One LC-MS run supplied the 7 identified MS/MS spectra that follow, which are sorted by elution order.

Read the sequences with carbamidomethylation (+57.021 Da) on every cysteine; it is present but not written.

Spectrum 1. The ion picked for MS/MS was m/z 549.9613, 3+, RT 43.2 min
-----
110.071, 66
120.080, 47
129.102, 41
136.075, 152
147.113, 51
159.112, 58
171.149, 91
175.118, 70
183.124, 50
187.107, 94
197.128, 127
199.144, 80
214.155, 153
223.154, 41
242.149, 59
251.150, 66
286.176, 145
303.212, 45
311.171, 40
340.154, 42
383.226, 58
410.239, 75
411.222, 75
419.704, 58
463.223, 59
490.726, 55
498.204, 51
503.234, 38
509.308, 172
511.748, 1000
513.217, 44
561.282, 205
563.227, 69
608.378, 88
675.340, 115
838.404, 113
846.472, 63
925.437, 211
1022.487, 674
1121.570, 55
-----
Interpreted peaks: 175.118 (y1 +R), 303.212 (y2 +K), 675.340 (y5 +NEE), 838.404 (y6 +Y), 419.704 (y6++), 925.437 (y7 +S), 463.223 (y7++), 1022.487 (y8 +P), 511.748 (y8++), 561.282 (y9++ +V), 242.149 (b2 +QL), 503.234 (y8-NH3++), 311.171 (b3-H2O), 410.239 (b4-H2O), 411.222 (b4-NH3), 509.308 (b5-H2O), 608.378 (b6-H2O), 214.155 (a2), 159.112 (int. SV-CO), 171.149 (int. VV-CO), 187.107 (int. SV), 197.128 (int. VP), 199.144 (int. VV), 286.176 (int. SVV), 383.226 (int. VVPS), 136.075 (imm(Y))
Best hit: QLSVVVPSYNEEKR (confidence 0.99)

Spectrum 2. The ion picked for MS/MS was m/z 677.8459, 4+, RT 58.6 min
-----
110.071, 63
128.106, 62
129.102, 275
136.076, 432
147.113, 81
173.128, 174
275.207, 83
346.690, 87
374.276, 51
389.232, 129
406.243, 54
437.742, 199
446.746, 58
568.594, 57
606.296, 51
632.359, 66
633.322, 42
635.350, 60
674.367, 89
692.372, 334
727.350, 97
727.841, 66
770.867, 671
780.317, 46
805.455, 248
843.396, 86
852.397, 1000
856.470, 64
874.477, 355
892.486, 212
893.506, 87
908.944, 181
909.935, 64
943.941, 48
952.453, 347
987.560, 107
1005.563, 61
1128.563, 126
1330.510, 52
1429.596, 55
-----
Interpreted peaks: 147.113 (y1 +K), 275.207 (y2 +K), 374.276 (y3 +V), 632.359 (y5 +EE), 1128.563 (y9), 727.350 (y12++ +TSH), 770.867 (y13++ +S), 852.397 (y14++ +Y), 908.944 (y15++ +L), 606.296 (y15+++), 952.453 (y16++ +S), 406.243 (b3 +[Acetyl]-LLH), 635.350 (b5 +QT), 692.372 (b6 +G), 346.690 (b6++), 805.455 (b7 +L), 892.486 (b8 +S), 446.746 (b8++), 1005.563 (b9 +L), 129.102 (y1-H2O), 843.396 (y14-H2O++), 943.941 (y16-NH3++), 674.367 (b6-H2O), 874.477 (b8-H2O), 437.742 (b8-H2O++), 987.560 (b9-H2O), 128.106 (a1), 110.071 (imm(H)), 136.076 (imm(Y))
Best hit: [Acetyl]-LLHQTGLSLYSTSHGFYEEEVKK (confidence 0.99)

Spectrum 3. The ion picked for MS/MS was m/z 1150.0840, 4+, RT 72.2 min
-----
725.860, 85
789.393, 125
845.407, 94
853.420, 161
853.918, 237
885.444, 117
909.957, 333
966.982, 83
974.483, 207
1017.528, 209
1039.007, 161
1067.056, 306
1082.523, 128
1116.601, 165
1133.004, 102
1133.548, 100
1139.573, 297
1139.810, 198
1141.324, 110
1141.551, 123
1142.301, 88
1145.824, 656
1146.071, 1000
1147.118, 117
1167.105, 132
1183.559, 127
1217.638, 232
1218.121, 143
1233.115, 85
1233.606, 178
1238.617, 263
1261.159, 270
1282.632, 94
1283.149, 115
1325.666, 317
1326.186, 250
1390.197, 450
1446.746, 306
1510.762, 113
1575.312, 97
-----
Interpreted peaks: 1017.528 (y19++), 1067.056 (y20++ +V), 1116.601 (y21++ +V), 1167.105 (y22++ +T), 1217.638 (y23++ +T), 1261.159 (y24++ +S), 1325.666 (y25++ +E), 1390.197 (y26++ +E), 1446.746 (y27++ +I), 1510.762 (y28++ +Q), 885.444 (b7), 789.393 (b12++), 853.420 (b13++ +Q), 909.957 (b14++ +I), 974.483 (b15++ +E), 1039.007 (b16++ +E), 1082.523 (b17++ +S), 1183.559 (b19++ +TT), 1233.115 (b20++ +V), 1282.632 (b21++ +V), 1145.824 (parent-NH3++++), 853.918 (b13++ iso1), 1146.071 (parent-NH3++++ iso1), 1233.606 (b20++ iso1)
Best hit: KNREELDKYWSQQIEESTTVVTTQSAEVGAAETTLTELRR (confidence 0.90)

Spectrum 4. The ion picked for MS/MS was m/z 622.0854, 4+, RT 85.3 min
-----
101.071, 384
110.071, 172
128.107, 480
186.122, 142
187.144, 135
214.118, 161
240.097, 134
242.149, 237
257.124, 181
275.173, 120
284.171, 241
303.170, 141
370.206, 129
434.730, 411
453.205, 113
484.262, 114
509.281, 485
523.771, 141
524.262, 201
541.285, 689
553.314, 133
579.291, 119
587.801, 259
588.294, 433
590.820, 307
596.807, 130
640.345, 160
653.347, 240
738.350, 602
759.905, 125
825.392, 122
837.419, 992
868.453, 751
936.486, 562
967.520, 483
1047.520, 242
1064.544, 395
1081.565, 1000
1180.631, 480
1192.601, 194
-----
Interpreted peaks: 284.171 (y2 +HK), 509.281 (y4 +PQ), 738.350 (y6 +DN), 837.419 (y7 +V), 936.486 (y8 +V), 1064.544 (y9 +Q), 1192.601 (y10 +Q), 596.807 (y10++), 653.347 (y11++ +I), 759.905 (y13++ +NV), 303.170 (b2 +[Acetyl]-IF), 553.314 (b4 +IH), 640.345 (b5 +S), 868.453 (b7 +LD), 434.730 (b7++), 967.520 (b8 +V), 484.262 (b8++), 1081.565 (b9 +N), 541.285 (b9++), 1180.631 (b10 +V), 590.820 (b10++), 1047.520 (y9-NH3), 523.771 (y9-H2O++), 524.262 (y9-NH3++), 587.801 (y10-H2O++), 588.294 (y10-NH3++), 128.107 (a1), 275.173 (a2), 186.122 (int. VN-CO), 214.118 (int. VN), 242.149 (int. IQ), 257.124 (int. QQ), 370.206 (int. IQQ), 453.205 (int. HSLD), 101.071 (imm(Q)), 110.071 (imm(H))
Best hit: [Acetyl]-IFIHSLDVNVIQQVVDNPQHK (confidence 0.99)

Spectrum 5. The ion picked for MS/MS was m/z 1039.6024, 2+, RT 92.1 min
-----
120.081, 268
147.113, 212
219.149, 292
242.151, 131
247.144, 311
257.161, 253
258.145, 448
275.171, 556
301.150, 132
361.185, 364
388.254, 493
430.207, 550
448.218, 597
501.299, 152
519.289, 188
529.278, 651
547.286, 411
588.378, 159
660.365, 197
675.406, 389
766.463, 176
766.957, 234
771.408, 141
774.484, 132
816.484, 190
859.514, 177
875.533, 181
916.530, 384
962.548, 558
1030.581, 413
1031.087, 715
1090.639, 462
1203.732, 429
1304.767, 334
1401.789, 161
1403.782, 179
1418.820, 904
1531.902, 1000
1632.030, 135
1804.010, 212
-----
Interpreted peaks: 147.113 (y1 +K), 275.171 (y2 +Q), 388.254 (y3 +L), 588.378 (y5 +SL), 675.406 (y6 +S), 774.484 (y7 +V), 875.533 (y8 +T), 962.548 (y9 +S), 1090.639 (y10 +K), 1203.732 (y11 +L), 1304.767 (y12 +T), 1418.820 (y13 +N), 1531.902 (y14 +I), 766.463 (y14++), 859.514 (y16++ +SV), 916.530 (y17++ +N), 247.144 (b2 +FV), 361.185 (b3 +N), 448.218 (b4 +S), 547.286 (b5 +V), 660.365 (b6 +I), 1403.782 (b13), 1804.010 (b17), 257.161 (y2-H2O), 258.145 (y2-NH3), 1401.789 (y13-NH3), 430.207 (b4-H2O), 529.278 (b5-H2O), 219.149 (a2), 519.289 (a5), 1030.581 (parent-H2O++), 1031.087 (parent-NH3++), 242.151 (int. LQ), 301.150 (int. VNS), 120.081 (imm(F))
Best hit: FVNSVINTLKSTVSSLLQK (confidence 0.99)

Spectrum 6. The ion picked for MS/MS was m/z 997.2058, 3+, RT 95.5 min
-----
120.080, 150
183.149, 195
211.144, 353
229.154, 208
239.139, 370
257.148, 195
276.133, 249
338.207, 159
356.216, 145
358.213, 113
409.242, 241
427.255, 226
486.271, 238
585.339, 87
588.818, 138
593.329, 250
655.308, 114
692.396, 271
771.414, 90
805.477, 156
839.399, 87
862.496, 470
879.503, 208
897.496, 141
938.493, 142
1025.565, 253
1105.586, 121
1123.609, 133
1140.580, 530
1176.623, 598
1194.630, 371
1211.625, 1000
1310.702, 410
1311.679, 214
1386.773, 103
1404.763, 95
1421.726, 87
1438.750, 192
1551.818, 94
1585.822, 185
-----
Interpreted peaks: 593.329 (y5), 692.396 (y6 +V), 805.477 (y7 +I), 862.496 (y8 +G), 1025.565 (y9 +Y), 1140.580 (y10 +D), 1211.625 (y11 +A), 1310.702 (y12 +V), 1438.750 (y13 +Q), 1585.822 (y14 +F), 257.148 (b2 +[Acetyl]-TI), 356.216 (b3 +V), 427.255 (b4 +A), 897.496 (b8), 1123.609 (b10 +PE), 1194.630 (b11 +A), 1404.763 (b13 +PI), 1551.818 (b14 +F), 1421.726 (y13-NH3), 239.139 (b2-H2O), 338.207 (b3-H2O), 409.242 (b4-H2O), 879.503 (b8-H2O), 1105.586 (b10-H2O), 1176.623 (b11-H2O), 588.818 (b11-H2O++), 1386.773 (b13-H2O), 229.154 (a2), 183.149 (int. PI-CO), 211.144 (int. PI), 276.133 (int. FQ), 358.213 (int. PIF), 486.271 (int. PIFQ), 585.339 (int. PIFQV), 120.080 (imm(F))
Best hit: [Acetyl]-TIVAINKDPEAPIFQVADYGIVADLFK (confidence 0.99)

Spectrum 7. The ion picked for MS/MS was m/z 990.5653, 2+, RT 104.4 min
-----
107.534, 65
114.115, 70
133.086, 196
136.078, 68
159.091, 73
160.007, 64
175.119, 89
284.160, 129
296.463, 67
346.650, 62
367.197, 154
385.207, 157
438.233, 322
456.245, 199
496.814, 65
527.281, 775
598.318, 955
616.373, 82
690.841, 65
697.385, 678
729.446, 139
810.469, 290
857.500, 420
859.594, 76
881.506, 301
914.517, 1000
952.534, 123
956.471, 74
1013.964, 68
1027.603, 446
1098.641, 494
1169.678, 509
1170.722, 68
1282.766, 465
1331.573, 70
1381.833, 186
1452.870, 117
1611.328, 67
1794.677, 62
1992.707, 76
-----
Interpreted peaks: 175.119 (y1 +R), 729.446 (y6), 857.500 (y8 +GA), 914.517 (y9 +G), 1027.603 (y10 +L), 1098.641 (y11 +A), 1169.678 (y12 +A), 1282.766 (y13 +L), 1381.833 (y14 +V), 1452.870 (y15 +A), 159.091 (imm(W))
Best hit: [Carbamyl]-AVATAAAVLAALGGALWLAAR (confidence 0.90)

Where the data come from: The biological source of the sample is Homo sapiens. Protein cleavage by trypsin. How were the ions fragmented? By HCD.